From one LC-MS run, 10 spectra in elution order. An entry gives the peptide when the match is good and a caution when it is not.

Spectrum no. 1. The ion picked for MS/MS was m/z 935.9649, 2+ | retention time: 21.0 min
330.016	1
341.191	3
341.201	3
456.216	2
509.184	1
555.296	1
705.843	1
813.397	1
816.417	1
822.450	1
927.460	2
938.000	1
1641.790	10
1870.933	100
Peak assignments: 341.191 (y3 +HGK), 456.216 (y4 +D), 555.296 (y5 +V), 1641.790 (y15), 927.460 (prec-17^2), 1870.933 (prec)
Proposed peptide: TKPHC[+57.0215]NIGTIGHVDHGK, probability 90%
Modified residues: carbamidomethylation on C5 | Source protein: Elongation factor Tu (tufA, Q99QM0) | Order taken from the database: T1-K2, P3-H12, H15-K17

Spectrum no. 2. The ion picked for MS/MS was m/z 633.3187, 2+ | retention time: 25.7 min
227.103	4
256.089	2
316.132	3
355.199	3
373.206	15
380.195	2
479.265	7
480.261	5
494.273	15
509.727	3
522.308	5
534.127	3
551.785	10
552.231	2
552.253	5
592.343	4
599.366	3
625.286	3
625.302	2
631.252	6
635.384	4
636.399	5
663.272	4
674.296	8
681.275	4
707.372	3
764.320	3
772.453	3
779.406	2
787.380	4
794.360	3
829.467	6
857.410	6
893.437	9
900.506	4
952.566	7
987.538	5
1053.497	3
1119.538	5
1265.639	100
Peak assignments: 522.308 (y4), 635.384 (y5 +L), 772.453 (y6 +H), 829.467 (y7 +G), 900.506 (y8 +A), 987.538 (y9 +S), 494.273 (y9^2), 551.785 (y10^2 +D), 631.252 (b6), 316.132 (b6^2), 857.410 (b8 +LL)
Proposed peptide: YDSAGHLLYAR, probability 99%
Modified residues: none | Source protein: Regulatory protein FlaEY (flaEY, P15345) | Order taken from the database: Y9-R11

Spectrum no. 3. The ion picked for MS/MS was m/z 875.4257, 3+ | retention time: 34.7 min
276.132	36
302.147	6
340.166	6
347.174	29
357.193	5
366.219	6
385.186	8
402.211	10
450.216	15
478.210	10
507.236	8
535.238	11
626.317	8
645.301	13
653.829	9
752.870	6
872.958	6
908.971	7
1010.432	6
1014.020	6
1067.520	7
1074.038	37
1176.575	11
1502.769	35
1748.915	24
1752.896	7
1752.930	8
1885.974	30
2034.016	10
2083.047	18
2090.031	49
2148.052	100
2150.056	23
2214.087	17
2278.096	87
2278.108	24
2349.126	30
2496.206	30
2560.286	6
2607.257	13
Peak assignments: 653.829 (y13^2), 1502.769 (y15 +PV), 1885.974 (y19), 2090.031 (y21 +GM[+15.9949]), 1074.038 (y22^2 +G), 2278.096 (y23 +M), 2349.126 (y24 +A), 2496.206 (y25 +F), 276.132 (b3 +GAF), 347.174 (b4 +A), 478.210 (b5 +M), 535.238 (b6 +G), 645.301 (y13-17^2), 2083.047 (y22-64), 2214.087 (y23-64), 450.216 (a5), 507.236 (a6), 626.317 (int PVKGDE)
Proposed peptide: GAFAMGGM[+15.9949]AAQIPVKGDEAANNAAFAK, probability 90%
Modified residues: oxidation on M8 | Source protein: Malate synthase (CCNA_01843, A0A0H3C7J5) | Order taken from the database: G1-A2, G7-M8, A9-I12, P13-V14, K15-K27

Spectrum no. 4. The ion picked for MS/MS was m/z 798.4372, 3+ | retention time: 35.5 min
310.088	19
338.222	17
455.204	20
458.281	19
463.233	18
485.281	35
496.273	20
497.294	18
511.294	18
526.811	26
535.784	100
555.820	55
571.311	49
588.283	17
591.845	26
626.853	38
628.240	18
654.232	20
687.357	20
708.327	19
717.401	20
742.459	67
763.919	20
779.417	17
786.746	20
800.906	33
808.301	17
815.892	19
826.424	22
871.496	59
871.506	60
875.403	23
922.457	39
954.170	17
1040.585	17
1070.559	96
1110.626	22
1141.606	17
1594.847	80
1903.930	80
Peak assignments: 1070.559 (y9), 535.784 (y9^2), 1141.606 (y10 +A), 571.311 (y10^2), 826.424 (y16^2), 742.459 (b6), 871.506 (b7 +E), 1110.626 (b10 +PAA), 555.820 (b10^2), 626.853 (b12^2 +AA), 511.294 (b9-18^2)
Proposed peptide: LRPYVLEPAAAAAPAWKPQTDK, probability 60%

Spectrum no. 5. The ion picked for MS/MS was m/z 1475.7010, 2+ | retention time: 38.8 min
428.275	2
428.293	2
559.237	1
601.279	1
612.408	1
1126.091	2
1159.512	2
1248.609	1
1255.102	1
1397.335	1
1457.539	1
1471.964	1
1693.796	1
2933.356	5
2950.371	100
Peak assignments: 428.293 (y4), 612.408 (y6 +LA), 1248.609 (y11), 1159.512 (b11), 2950.371 (prec)
Proposed peptide: VNDDTLSADDLVVSNGSC[+57.0215]TTNC[+57.0215]LAPIAK, probability 60%

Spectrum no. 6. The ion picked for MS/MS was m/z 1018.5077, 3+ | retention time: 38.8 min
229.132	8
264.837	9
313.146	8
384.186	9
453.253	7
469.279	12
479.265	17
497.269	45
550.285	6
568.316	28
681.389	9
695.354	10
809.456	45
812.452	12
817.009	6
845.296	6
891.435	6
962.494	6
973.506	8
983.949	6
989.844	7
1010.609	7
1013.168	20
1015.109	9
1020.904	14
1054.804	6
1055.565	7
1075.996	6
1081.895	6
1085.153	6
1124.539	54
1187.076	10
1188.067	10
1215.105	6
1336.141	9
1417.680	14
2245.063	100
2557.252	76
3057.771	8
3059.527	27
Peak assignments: 1417.680 (y12), 2245.063 (y20), 1187.076 (y21^2 +Q), 2557.252 (y23 +AL), 384.186 (b4), 497.269 (b5 +I), 568.316 (b6 +A), 681.389 (b7 +L), 809.456 (b8 +Q), 479.265 (b5-18), 469.279 (a5)
Proposed peptide: APNTIALQPGMIVSNEPGYYKDGEYGIR, probability 60%

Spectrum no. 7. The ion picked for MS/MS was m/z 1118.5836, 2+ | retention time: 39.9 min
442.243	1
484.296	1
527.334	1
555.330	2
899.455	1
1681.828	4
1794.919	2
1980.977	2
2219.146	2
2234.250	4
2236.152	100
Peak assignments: 1681.828 (y16), 1794.919 (y17 +L), 1980.977 (y18 +W), 442.243 (b4), 555.330 (b5 +L), 484.296 (y4-18), 527.334 (a5), 2236.152 (prec)
Proposed peptide: AALWLPGTDHAGIATQMVVER, probability 60%

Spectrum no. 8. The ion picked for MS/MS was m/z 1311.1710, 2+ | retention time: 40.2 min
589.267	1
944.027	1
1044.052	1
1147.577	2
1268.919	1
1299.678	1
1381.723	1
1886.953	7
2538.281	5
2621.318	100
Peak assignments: 1886.953 (y17), 2621.318 (prec)
Proposed peptide: LYQMAQKDELPFPAINVNDSVTK, probability 60%

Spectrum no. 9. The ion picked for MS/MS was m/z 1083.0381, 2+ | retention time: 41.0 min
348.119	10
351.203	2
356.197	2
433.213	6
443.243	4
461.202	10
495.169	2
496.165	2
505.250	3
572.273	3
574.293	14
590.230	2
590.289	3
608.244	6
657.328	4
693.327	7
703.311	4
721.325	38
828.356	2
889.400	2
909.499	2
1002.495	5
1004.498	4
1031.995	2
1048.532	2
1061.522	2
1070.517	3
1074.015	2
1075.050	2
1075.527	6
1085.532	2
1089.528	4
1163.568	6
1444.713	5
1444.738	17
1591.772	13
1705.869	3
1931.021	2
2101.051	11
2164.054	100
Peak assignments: 1163.568 (y11), 1444.738 (y14 +PAL), 1591.772 (y15 +M[+15.9949]), 348.119 (b3 +MTD), 461.202 (b4 +I), 574.293 (b5 +L), 721.325 (b6 +M[+15.9949]), 889.400 (b8 +PA), 1002.495 (b9 +L), 1089.528 (b10 +S), 657.328 (b6-64), 703.311 (b6-18), 433.213 (a4), 693.327 (a6), 1074.015 (prec-18^2)
Proposed peptide: MTDILM[+15.9949]PALSPTMEEGTLAK, probability 90%
Modified residues: oxidation on M6 | Source protein: Pyruvate dehydrogenase E1 component subunit beta (CCNA_01800, A0A0H3C950) | Order taken from the database: M1-D3, P7-A8, P11-K20

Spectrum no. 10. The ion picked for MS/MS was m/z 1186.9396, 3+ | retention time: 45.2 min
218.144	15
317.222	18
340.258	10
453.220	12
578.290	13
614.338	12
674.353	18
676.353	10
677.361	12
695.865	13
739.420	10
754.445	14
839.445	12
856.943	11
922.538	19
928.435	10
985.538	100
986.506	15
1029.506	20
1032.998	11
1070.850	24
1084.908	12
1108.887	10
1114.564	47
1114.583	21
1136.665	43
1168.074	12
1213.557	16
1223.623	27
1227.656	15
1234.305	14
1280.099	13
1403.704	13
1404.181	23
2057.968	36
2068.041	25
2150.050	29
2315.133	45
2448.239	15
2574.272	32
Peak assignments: 317.222 (y3 +VAK), 674.353 (y6 +PEM), 985.538 (y9 +PIT), 1114.583 (y10 +E), 1227.656 (y11 +I), 614.338 (y11^2), 695.865 (y12^2 +Y), 340.258 (b3 +IIL), 754.445 (b7), 922.538 (b9 +PA), 1136.665 (b11 +TI), 2068.041 (b20), 2574.272 (b24), 2315.133 (b22-17)
Proposed peptide: IILVNSNPATIM[+15.9949]TDPDVADATYIEPITPEMVAK, probability 90%
Modified residues: oxidation on M12 | Source protein: Carbamoyl phosphate synthase large chain (carB, Q9A4D6) | Order taken from the database: V4-N7, P8-A9, T10-I11, M12-A20, P25-T27, P28-M30, V31-K33

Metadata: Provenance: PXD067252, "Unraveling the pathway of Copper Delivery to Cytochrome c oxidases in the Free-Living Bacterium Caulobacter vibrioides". The sample under study is from Caulobacter vibrioides NA1000. Sample conditions: strain: NA1000; material: whole cells. Protein cleavage by trypsin. The instrument used was timsTOF Pro.